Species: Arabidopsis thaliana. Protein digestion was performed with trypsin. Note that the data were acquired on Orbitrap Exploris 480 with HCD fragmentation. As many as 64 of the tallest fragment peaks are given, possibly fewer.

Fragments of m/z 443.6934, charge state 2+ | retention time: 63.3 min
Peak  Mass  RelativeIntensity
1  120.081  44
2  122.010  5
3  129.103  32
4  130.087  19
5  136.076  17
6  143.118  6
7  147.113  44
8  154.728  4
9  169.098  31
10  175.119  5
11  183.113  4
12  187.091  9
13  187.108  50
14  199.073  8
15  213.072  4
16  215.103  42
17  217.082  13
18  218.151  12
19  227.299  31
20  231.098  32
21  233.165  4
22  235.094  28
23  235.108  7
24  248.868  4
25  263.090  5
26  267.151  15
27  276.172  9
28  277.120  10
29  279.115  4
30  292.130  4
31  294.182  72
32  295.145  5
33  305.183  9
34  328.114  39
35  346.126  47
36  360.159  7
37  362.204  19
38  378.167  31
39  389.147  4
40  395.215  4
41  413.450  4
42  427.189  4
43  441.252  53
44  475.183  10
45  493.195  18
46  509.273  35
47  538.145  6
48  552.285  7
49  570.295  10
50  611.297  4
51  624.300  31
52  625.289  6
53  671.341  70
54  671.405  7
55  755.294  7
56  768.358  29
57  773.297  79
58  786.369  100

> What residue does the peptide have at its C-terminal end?
It is lysine (K).

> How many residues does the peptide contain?
The peptide is 8 residues long.

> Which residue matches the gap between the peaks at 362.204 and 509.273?
That is a gap of 147.069, so it matches phenylalanine (F) (residue mass 147.068).

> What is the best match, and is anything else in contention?
LC[+45.9877]DFGSAK (high); alternatively IC[+45.9877]DFGSAK (very low)
Mass alone cannot separate the I and L versions.

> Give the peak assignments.
147.113 is y1, 218.151 is y2, 305.183 is y3, 362.204 is y4, 509.273 is y5, 624.300 is y6, 773.297 is y7, 263.090 is b2, 129.103 is y1-H2O, 130.087 is y1-NH3, 755.294 is y7-H2O, 235.094 is a2, 292.130 is int(FGS), 120.081 is imm F

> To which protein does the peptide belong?
Probable receptor-like protein kinase At4g10390 (At4g10390, Q9SV83), residues 181 to 188; number of other genes with the same peptide: 33.

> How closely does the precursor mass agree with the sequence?
The theoretical m/z is 443.6935, which gives an error of -0.2 ppm.